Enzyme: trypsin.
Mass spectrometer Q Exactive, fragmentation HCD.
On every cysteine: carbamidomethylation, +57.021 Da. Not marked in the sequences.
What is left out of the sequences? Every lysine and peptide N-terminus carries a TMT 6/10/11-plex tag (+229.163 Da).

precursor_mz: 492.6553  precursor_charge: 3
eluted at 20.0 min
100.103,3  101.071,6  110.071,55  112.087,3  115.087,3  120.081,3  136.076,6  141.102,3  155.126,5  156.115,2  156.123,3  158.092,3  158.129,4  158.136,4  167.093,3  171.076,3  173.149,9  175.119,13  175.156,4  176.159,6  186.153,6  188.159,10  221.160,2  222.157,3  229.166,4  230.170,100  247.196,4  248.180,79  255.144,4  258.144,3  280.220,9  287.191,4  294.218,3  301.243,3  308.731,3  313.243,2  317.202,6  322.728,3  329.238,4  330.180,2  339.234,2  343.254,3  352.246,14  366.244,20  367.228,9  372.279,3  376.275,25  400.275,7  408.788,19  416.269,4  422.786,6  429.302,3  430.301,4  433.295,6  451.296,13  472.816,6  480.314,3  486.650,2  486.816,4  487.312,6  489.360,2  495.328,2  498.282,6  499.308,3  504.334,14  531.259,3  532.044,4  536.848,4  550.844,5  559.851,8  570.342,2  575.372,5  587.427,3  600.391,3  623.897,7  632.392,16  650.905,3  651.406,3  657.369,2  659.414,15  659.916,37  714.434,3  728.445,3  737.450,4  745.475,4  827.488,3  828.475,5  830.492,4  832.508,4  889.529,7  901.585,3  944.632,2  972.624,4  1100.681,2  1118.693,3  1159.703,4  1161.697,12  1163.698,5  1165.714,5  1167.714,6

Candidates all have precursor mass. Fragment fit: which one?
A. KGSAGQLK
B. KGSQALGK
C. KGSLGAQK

Best fit: C
The matched b and y ions number 11 for A, 11 for B and 18 for C.

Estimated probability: 99%
Fragment matches:
- 376.275: y1
- 504.334: y2
- 575.372: y3
- 632.392: y4
- 745.475: y5
- 832.508: y6
- 889.529: y7
- 587.427: b1
- 294.218: b1++
- 322.728: b2++
- 366.244: b3++
- 422.786: b4++
- 901.585: b5
- 451.296: b5++
- 972.624: b6
- 486.816: b6++
- 1100.681: b7
- 550.844: b7++
- 487.312: y2-NH3
- 728.445: y5-NH3
- 944.632: a6
- 486.650: p-H2O+++
- 101.071: imm. Q
- 230.170: intact tag